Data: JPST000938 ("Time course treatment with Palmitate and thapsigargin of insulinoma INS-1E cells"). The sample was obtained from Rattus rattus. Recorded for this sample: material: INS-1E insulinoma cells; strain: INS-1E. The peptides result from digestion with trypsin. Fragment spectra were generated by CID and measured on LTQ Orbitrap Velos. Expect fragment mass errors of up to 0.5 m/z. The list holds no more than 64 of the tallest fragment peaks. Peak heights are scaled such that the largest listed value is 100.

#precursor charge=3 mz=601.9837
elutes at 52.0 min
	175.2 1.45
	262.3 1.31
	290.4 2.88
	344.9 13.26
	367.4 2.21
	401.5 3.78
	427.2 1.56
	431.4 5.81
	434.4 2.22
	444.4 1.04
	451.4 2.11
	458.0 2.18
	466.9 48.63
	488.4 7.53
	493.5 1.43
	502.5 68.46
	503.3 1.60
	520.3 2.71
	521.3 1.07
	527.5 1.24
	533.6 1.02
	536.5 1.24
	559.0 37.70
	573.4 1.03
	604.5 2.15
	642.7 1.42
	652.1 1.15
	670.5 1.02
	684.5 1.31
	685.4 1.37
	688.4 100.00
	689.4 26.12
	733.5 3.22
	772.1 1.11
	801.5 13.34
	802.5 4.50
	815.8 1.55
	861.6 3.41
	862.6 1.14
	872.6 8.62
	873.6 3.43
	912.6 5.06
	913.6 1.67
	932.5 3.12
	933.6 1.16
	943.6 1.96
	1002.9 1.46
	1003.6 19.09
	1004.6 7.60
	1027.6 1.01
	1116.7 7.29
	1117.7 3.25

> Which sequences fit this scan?
(+304.21)-EGLEQAALPAEESR
How sure: very high

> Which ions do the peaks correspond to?
y6 2+ (344.9); y7 2+ (401.5); b5 2+ (431.4); b1 (434.4); b6 2+ (466.9); b7 2+ (502.5); y4 (520.3); y4 M+1 (521.3); b8 2+ (559.0); b3 (604.5); y6 (688.4); y6 M+1 (689.4); b4 (733.5); y7 (801.5); y7 M+1 (802.5); b5 (861.6); b5 M+1 (862.6); y8 (872.6); y8 M+1 (873.6); b6 (932.5); b6 M+1 (933.6); y9 (943.6); b7 (1003.6); b7 M+1 (1004.6); b8 (1116.7); b8 M+1 (1117.7)

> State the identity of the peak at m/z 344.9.
For m/z 344.9, the assignment is y6 2+: the last 6 residues (PAEESR), charge 2+.

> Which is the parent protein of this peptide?
Thioredoxin-related transmembrane protein 4 (Tmx4, G3V912, Rattus norvegicus), residues 23 to 36.